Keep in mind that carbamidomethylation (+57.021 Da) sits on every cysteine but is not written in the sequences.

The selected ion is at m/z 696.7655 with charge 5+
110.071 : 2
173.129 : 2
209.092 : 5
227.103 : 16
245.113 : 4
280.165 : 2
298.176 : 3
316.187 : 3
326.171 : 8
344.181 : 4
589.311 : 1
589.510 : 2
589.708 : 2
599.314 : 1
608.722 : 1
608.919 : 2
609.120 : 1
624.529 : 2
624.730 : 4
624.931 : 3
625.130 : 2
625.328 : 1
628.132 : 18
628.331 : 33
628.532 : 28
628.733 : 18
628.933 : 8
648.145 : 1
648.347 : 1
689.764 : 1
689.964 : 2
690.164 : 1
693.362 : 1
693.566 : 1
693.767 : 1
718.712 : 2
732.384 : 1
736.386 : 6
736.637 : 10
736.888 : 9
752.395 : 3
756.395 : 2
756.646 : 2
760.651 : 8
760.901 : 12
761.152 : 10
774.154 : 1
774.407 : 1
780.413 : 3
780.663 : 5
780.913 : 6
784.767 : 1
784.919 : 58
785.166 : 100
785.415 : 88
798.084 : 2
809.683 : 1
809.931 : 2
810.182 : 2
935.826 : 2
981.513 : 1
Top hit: (ac)-TTVPPHSVQVHTTTHRYEAGVVPPARFEAPR 60%
Neutral mass: 3478.791 Da
Explained peaks:
718.712,y19^3
752.395,y20^3
798.084,y21^3
935.826,y25^3
981.513,y26^3
628.132,y28^5
245.113,b2
344.181,b3
227.103,b2-18
326.171,b3-18
316.187,a3
693.362,p-17^5
110.071,imm(H)
628.331,y28^5+i
628.532,y28^5+2i
628.733,y28^5+3i
693.566,p-17^5+i
693.767,p-17^5+2i

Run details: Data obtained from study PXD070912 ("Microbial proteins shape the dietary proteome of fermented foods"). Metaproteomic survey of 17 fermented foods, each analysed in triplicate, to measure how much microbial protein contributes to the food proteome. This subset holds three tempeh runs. Experimental condition: material: tempeh; extract: SDS lysate, S-Trap tryptic peptides. The sample was digested using trypsin. MS/MS on Orbitrap Exploris 480, fragmentation by HCD.